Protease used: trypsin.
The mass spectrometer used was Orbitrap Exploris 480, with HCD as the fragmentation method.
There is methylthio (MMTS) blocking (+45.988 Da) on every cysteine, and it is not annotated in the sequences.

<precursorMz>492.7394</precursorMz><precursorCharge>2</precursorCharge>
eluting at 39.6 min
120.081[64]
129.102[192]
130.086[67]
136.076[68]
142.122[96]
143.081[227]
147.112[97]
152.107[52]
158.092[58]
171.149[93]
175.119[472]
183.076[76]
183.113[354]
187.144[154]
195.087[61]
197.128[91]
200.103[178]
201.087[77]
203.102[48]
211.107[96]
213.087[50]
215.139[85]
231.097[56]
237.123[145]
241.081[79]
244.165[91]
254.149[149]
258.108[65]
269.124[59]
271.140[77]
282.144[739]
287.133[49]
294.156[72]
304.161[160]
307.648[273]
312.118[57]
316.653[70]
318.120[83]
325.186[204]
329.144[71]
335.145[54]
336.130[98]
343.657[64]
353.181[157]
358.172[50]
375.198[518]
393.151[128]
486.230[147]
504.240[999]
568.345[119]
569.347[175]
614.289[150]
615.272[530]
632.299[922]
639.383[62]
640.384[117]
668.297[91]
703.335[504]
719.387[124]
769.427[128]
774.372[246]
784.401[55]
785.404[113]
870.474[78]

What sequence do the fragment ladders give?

The neutral mass is 983.464 Da for the 2+ precursor at m/z 492.7394.

The y ladder begins at 19.018 (water plus a proton) and is read from the C-terminus:
y1 175.119: +156.101 = R
y2 304.161: +129.042 = E
y3 375.198: +71.037 = A
y4 504.240: +129.042 = E
y5 632.299: +128.059 = Q
y6 703.335: +71.036 = A
y7 774.372: +71.037 = A
Delta (MH+ - last y): 210.10 = a gap of unknown composition

b series (read from the N-terminus; start 1.007, a proton):
b? 211.107: +210.100 = a gap of unknown composition
b? 282.144: +71.037 = A
b? 353.181: +71.037 = A

These steps get as far as [210.100 Da]AAQEAER, leaving the gaps open.

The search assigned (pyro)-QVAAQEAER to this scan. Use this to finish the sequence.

210.100: (pyro)-QV, 210.100 by calculation
Peptide mass: 983.467 Da (calculated).

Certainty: confident
Fragment assignments: 175.119 is y1, 304.161 is y2, 375.198 is y3, 504.240 is y4, 632.299 is y5, 316.653 is y5^2+, 703.335 is y6, 774.372 is y7, 211.107 is b2, 282.144 is b3, 353.181 is b4, 158.092 is y1-NH3, 287.133 is y2-NH3, 358.172 is y3-NH3, 486.230 is y4-H2O, 614.289 is y5-H2O, 615.272 is y5-NH3, 307.648 is y5-H2O^2+, 343.657 is y6-NH3^2+, 183.113 is a2, 254.149 is a3, 325.186 is a4, 143.081 is AA internal, 183.076 is EA-H2O internal, 200.103 is AQ internal, 201.087 is EA internal, 258.108 is QE internal, 271.140 is AAQ internal, 329.144 is AQE internal